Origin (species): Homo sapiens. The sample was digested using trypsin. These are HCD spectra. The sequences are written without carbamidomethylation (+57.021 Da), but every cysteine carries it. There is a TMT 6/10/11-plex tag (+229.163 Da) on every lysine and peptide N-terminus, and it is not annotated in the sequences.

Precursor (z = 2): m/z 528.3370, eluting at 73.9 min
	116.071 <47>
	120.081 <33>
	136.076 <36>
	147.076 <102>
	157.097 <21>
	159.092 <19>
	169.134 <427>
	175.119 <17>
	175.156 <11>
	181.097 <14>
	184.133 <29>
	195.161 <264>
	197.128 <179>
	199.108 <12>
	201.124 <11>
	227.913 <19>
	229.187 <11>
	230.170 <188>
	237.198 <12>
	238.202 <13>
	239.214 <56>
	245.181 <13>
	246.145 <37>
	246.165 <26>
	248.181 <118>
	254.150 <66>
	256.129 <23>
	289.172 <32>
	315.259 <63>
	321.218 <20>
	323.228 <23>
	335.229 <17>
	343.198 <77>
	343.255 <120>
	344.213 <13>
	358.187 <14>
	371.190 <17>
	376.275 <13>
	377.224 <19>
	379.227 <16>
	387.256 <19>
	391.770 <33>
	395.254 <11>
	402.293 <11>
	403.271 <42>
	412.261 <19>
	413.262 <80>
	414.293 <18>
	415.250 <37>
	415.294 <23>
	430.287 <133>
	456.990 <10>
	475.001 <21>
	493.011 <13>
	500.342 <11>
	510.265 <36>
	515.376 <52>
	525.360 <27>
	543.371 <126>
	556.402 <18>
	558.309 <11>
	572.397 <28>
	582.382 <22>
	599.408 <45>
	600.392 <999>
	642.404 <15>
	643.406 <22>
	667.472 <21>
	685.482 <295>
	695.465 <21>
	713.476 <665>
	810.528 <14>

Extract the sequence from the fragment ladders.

Precursor m/z 528.3370 at 2+ works out to 1054.659 Da neutral mass.

The y series goes from the C-terminus, and its starting value is water plus a proton (19.018):
y? 147.076: +128.058 = a mass that would fit Q, or A + G
y? 246.145: +99.069 = V
y? 343.198: +97.053 = P
Between the last y ion and the whole peptide (MH+): 712.47 = a gap that this step does not resolve

b ladder, read from the N-terminal end, beginning with a proton (1.007):
b1 343.255: +342.248 = L/I with the terminal +229.16
b2 430.287: +87.032 = S
b3 543.371: +113.084 = L/I
b4 600.392: +57.021 = G
b5 713.476: +113.084 = L/I
b6 810.528: +97.052 = P
MH+ minus water minus the last b ion: 227.13 = a mass that would fit A + R, or L/I + N, or Q + V

Sequence with mass gaps: LSLGLPV[gap 128.058]. I and L are not distinguished.

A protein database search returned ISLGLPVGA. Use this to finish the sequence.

128.058 = GA (calculated 128.059)
Calculated mass 1054.659 Da; observed 1054.659 Da.

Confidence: near certain, 99%
Peak annotations: y2 +GA (147.076) | y3 +V (246.145) | y4 +P (343.198) | b1 +I (343.255) | b2 +S (430.287) | b3 +L (543.371) | b4 +G (600.392) | b5 +L (713.476) | b6 +P (810.528) | b3-H2O (525.360) | b4-H2O (582.382) | b5-H2O (695.465) | a1 (315.259) | a2 (402.293) | a3 (515.376) | a4 (572.397) | a5 (685.482) | internal VG (157.097) | internal PV-CO (169.134) | internal PV (197.128) | internal SL (201.124) | internal PVG (254.150) | intact tag (230.170)